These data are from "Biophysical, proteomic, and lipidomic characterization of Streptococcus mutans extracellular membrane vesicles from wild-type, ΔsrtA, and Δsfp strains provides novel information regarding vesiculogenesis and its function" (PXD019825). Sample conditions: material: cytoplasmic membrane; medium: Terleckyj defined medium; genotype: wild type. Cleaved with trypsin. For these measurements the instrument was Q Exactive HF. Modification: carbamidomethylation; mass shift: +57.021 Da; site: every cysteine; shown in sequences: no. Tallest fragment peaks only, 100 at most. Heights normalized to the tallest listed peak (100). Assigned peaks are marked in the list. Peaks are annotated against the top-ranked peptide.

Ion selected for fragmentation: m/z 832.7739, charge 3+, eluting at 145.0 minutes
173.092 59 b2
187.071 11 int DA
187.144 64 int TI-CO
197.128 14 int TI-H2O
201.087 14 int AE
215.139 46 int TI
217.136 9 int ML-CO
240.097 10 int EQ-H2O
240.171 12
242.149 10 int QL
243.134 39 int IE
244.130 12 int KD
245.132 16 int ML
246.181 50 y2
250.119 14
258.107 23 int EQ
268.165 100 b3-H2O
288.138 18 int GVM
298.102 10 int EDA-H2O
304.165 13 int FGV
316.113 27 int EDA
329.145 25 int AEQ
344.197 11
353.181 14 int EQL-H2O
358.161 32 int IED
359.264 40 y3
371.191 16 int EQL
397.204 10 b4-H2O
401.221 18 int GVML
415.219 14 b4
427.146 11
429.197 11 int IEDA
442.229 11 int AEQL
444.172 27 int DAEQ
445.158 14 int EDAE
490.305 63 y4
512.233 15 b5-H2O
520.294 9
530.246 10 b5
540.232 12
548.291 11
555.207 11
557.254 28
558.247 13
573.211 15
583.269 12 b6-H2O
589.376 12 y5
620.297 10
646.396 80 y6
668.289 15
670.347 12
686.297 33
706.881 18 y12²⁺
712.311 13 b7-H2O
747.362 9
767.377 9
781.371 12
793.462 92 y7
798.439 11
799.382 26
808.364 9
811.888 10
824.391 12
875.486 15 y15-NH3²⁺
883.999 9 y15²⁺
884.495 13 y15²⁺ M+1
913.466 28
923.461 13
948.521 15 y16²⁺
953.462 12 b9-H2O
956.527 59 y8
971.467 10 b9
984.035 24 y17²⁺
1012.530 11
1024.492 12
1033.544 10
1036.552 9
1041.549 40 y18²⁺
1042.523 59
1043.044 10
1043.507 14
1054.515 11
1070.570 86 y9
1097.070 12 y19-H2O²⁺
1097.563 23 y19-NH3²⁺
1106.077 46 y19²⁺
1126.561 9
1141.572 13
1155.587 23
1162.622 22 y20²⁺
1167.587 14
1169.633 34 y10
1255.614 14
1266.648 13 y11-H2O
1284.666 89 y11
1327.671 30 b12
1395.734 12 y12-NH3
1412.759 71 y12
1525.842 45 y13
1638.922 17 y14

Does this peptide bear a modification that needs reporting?
None to report.

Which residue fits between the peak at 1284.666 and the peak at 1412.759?
gap=128.093; residue=lysine (K); residue mass=128.095

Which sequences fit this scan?
ATIEDAEQLLKDVNYFGVMLVK 99%

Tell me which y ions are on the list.
y2, y3, y4, y5, y6, y7, y8, y9, y10, y11, y12, y13, y14, y15, y16, y17, y18, y19 and y20.